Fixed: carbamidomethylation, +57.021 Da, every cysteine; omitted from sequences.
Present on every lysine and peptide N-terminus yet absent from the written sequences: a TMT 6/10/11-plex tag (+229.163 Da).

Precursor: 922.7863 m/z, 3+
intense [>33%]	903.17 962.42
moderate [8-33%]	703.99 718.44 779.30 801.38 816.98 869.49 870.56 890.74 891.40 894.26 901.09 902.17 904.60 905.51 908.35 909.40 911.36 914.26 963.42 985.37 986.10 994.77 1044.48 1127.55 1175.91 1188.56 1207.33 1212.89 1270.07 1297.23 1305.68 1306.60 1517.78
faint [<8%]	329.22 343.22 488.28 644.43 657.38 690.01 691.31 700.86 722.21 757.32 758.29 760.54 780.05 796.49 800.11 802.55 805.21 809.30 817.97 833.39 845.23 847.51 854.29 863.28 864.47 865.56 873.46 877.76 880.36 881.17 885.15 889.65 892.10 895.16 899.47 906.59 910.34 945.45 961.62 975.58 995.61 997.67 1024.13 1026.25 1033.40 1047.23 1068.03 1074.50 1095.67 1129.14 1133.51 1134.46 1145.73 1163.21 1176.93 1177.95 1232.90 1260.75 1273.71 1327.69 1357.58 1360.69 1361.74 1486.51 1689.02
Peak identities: 891.40: y8, 962.42: y9 +A, 1360.69: y13, 994.77: y18^2, 1095.67: y20^2 +SD, 1212.89: y22^2 +AY, 343.22: b1 +I, 779.30: b5, 908.35: b6 +E, 703.99: b10^2, 760.54: b11^2 +L, 816.98: b12^2 +L, 903.17: b14^2 +GD, 1024.13: b17^2 +AGN, 1175.91: b20^2 +SSE, 894.26: b14-H2O^2 or b14-NH3^2, 963.42: y9 isotope, 1361.74: y13 isotope
Best hit: IAYSDEVRNELLGDAGNSSENQR [confident]
Modified residues: only the fixed ones | Chemical formula: C111[13C]4H185N34[15N]O44 | Precursor error: -1.8 ppm | Bond coverage: 11 of 22 | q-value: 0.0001 | Neutral mass: 2765.337 Da | Residues whose order the peaks leave open: A2-Y3, S4-D5, V7-E10, G13-D14, G16-N17, S18-E20, N21-R23

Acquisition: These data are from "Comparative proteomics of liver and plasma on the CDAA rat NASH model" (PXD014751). Source organism: Rattus norvegicus. Sample details: strain: Han Wistar (RjHan:WI); time: 12 weeks on diet; diet: CDAA and CSAA animals mixed in one TMT plex. The digesting enzyme was trypsin. Instrument used: Orbitrap Fusion Lumos. Fragmentation used: CID. Fragments were measured at unit resolution, so match them within 0.5 m/z.